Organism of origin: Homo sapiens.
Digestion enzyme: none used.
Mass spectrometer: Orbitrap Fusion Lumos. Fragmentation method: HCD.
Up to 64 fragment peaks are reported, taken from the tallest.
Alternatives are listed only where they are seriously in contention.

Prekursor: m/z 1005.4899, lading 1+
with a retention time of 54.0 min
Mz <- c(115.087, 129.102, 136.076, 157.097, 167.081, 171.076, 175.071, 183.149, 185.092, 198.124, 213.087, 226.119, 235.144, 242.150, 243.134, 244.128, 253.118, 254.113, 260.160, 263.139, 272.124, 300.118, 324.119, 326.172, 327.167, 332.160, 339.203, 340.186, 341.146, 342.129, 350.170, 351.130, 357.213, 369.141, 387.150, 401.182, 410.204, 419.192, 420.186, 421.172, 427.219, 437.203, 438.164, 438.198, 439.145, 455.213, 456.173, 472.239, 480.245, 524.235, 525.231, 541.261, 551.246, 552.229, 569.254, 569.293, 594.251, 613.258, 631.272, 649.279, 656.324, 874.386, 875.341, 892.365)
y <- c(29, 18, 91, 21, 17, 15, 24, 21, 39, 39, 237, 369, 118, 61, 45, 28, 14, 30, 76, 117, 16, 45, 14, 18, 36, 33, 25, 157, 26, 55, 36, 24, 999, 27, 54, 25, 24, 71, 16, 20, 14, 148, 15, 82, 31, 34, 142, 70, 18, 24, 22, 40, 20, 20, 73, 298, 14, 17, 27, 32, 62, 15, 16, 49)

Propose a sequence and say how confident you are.
YVSSPDPQL
P(correct): 99%

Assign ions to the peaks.
imm Y: 136.076
internal SP-CO: 157.097
internal SP-H2O: 167.081
internal SS: 175.071
internal SP: 185.092
internal PQ-CO: 198.124
internal PD: 213.087
internal PQ: 226.119
a2: 235.144
y2-H2O: 242.150
internal SSP-H2O: 254.113
y2: 260.160
b2: 263.139
internal SSP: 272.124
internal SPD: 300.118
y3-H2O: 339.203
internal DPQ: 341.146
b3: 350.170
y3: 357.213
internal SSPD: 387.150
b4-H2O: 419.192
b4: 437.203
internal PDPQ: 438.198
y4-NH3: 455.213
y4: 472.239
y5: 569.293
b6-H2O: 631.272
b6: 649.279
y6: 656.324
b8: 874.386
Apparently also in the isolation window: IPDENPSSF (1+, m/z 1005.45): y2 253.118, b3 326.172, y5 551.246, b5 569.254, y8 892.365